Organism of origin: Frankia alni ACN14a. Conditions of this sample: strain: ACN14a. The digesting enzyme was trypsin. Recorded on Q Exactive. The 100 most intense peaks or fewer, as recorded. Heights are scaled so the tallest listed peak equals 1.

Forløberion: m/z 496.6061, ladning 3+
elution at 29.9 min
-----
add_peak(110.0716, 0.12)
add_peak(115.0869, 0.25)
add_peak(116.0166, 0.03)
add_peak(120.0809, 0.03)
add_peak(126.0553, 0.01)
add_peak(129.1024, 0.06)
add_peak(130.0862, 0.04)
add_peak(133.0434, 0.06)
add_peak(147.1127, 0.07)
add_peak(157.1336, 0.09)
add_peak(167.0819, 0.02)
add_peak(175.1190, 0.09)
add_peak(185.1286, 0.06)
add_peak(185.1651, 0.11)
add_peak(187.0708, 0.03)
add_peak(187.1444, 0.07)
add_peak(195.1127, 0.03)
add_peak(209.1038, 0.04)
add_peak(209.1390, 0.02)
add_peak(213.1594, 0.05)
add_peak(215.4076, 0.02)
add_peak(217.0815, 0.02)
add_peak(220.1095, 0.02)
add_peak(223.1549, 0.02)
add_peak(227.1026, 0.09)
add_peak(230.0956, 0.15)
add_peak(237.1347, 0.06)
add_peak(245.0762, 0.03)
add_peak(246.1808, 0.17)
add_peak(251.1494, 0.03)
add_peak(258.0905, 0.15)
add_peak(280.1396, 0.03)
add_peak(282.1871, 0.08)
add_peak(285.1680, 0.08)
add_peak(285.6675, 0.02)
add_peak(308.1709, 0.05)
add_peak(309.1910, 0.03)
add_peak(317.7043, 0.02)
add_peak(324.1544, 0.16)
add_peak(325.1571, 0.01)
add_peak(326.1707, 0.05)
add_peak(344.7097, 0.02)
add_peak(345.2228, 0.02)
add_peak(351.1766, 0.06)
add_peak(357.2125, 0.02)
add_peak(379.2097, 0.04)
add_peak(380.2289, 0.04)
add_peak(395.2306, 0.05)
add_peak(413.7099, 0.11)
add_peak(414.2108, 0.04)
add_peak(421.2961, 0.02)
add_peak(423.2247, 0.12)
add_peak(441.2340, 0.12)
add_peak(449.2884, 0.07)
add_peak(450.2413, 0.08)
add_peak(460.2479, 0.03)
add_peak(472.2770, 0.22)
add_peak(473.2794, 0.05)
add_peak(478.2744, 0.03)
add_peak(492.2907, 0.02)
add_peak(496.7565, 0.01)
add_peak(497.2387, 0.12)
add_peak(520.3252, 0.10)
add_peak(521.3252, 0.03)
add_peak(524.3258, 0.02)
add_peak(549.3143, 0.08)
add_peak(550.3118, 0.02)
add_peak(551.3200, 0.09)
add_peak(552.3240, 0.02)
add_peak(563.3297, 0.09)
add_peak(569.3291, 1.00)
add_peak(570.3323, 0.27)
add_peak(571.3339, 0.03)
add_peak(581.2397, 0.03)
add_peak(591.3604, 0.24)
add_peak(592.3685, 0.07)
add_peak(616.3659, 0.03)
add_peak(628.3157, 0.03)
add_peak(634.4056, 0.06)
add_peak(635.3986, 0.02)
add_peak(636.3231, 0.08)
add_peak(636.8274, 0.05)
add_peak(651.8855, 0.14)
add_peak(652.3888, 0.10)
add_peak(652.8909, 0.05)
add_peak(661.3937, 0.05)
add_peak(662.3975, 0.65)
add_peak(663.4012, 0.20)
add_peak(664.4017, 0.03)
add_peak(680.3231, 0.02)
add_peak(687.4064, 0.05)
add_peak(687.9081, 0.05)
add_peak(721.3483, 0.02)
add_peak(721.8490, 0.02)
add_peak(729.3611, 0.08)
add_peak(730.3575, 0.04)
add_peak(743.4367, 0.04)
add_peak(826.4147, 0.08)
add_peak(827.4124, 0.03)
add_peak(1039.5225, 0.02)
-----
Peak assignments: 147.11 y1 +K; 246.18 y2 +V; 472.28 y4 +PE; 569.33 y5 +P; 285.17 y5^2; 729.36 y6 +C(cam); 826.41 y7 +P; 413.71 y7^2; 1039.52 y10 +AAA; 213.16 b2 +LV; 449.29 b4 +VH; 520.33 b5 +A; 591.36 b6 +A; 662.40 b7 +A; 380.23 b8^2 +P; 460.25 b9^2 +C(cam); 129.10 y1-H2O; 130.09 y1-NH3; 357.21 y3-H2O; 551.32 y5-H2O; 185.17 a2; 634.41 a7; 195.11 internal-PP; 209.10 internal-HA; 209.14 internal-VH-CO; 227.10 internal-PE; 230.10 internal-PC(cam)-CO; 237.13 internal-VH; 258.09 internal-PC(cam); 280.14 internal-HAA; 308.17 internal-VHA; 324.15 internal-PPE; 326.17 internal-PEV; 351.18 internal-HAAA; 379.21 internal-VHAA; 423.22 internal-PPEV; 581.24 internal-PC(cam)PPE; 110.07 immonium H; 133.04 immonium C(cam); 285.67 y5^2 isotope; 325.16 internal-PPE isotope; 414.21 y7^2 isotope; 473.28 y4 isotope; 521.33 b5 isotope; 552.32 y5-H2O isotope; 570.33 y5 isotope; 571.33 y5 2nd isotope; 592.37 b6 isotope; 663.40 b7 isotope; 664.40 b7 2nd isotope; 827.41 y7 isotope
Sequences that fit: {"LVVHAAAPC(cam)PPEVK": "99%"}
Calculated monoisotopic mass: 1486.7966 Da
Error: -0.1 ppm
Intensity explained: 69%
Source protein: Acyl-CoA synthetase, long-chain fatty acid:CoA ligase (FRAAL1640, Q0RQ81)
Protein positions: 286-299
Taxon: Frankia alni
Measured neutral mass: 1486.796 Da